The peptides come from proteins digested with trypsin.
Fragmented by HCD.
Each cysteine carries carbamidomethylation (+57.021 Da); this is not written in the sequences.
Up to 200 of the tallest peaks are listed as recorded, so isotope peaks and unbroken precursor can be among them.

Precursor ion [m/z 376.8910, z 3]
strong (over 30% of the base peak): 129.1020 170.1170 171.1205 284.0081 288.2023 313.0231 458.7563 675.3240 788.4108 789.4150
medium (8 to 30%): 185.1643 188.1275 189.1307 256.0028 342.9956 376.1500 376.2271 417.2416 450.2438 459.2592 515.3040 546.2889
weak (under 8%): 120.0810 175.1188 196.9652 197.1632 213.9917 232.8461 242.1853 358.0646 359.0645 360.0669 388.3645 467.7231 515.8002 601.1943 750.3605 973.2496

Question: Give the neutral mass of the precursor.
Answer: 1127.651 Da. Working: subtract the proton mass 1.00728 from the m/z, then multiply by 3.

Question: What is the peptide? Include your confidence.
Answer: VIKLEEELR (very high)

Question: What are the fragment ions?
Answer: y(1) = 175.1188; a(2) = 185.1643; internal-IK = 242.1853; y(2) = 288.2023; y(3) = 417.2416; y(7)-NH3++ = 450.2438; y(7)++ = 458.7563; y(7)++ isotope = 459.2592; y(8)++ = 515.3040; y(4) = 546.2889; y(5) = 675.3240; y(6) = 788.4108; y(6) isotope = 789.4150

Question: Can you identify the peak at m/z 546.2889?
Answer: Assignment for m/z 546.2889: y(4), i.e. the last 4 residues (EELR), charge 1+.

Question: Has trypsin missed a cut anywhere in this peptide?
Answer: The count is 1, after K3.

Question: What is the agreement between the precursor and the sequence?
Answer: The calculated m/z equals 376.8923; accordingly, the error equals -3.4 ppm.

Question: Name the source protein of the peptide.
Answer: Angiomotin-like protein 1 (AMOTL1, Q8IY63), residues 592 to 600.